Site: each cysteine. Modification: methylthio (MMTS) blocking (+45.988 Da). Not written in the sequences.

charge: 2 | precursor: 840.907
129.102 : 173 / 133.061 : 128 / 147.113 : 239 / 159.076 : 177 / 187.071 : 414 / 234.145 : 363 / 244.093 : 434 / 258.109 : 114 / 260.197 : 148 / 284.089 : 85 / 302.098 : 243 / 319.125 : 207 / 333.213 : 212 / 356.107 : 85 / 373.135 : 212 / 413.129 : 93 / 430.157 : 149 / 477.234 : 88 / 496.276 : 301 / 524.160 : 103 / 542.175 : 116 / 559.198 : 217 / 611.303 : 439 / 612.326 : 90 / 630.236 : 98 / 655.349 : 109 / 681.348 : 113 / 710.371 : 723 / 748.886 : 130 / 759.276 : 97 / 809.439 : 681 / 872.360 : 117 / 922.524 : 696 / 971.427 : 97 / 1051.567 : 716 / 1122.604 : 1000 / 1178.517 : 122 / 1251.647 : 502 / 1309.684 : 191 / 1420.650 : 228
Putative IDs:
#1 GEDQEAELVVDYVSK 0.99
PTMs: none; Share of listed intensity explained: 85%; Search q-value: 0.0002; Precursor neutral mass: 1679.799 Da; Order not fixed by the main ion series: G1-E2
Ions assigned:
129.102 : 173 [y1-H2O] / 133.061 : 128 [unassigned] / 147.113 : 239 [y1] / 159.076 : 177 [a2] / 187.071 : 414 [b2] / 234.145 : 363 [y2] / 244.093 : 434 [internal-DQ] / 258.109 : 114 [internal-QE] / 260.197 : 148 [unassigned] / 284.089 : 85 [b3-H2O] / 302.098 : 243 [b3] / 319.125 : 207 [unassigned] / 333.213 : 212 [y3] / 356.107 : 85 [unassigned] / 373.135 : 212 [internal-EDQ] / 413.129 : 93 [b4-NH3] / 430.157 : 149 [b4] / 477.234 : 88 [internal-VVDY] / 496.276 : 301 [y4] / 524.160 : 103 [unassigned] / 542.175 : 116 [b5-NH3] / 559.198 : 217 [b5] / 611.303 : 439 [y5] / 612.326 : 90 [unassigned] / 630.236 : 98 [b6] / 655.349 : 109 [unassigned] / 681.348 : 113 [y12-H2O 2+] / 710.371 : 723 [y6] / 748.886 : 130 [unassigned] / 759.276 : 97 [b7] / 809.439 : 681 [y7] / 872.360 : 117 [b8] / 922.524 : 696 [y8] / 971.427 : 97 [b9] / 1051.567 : 716 [y9] / 1122.604 : 1000 [y10] / 1178.517 : 122 [unassigned] / 1251.647 : 502 [y11] / 1309.684 : 191 [unassigned] / 1420.650 : 228 [unassigned]

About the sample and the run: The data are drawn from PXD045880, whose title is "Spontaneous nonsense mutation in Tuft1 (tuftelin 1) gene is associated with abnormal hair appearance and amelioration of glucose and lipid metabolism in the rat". Sample source (organism): Rattus norvegicus. Experimental condition: strain: BXH6 recombinant inbred; material: liver; genotype: Tuft1 nonsense mutant. The protease used was trypsin. Tandem mass spectra were obtained on Orbitrap Exploris 480 by means of HCD fragmentation.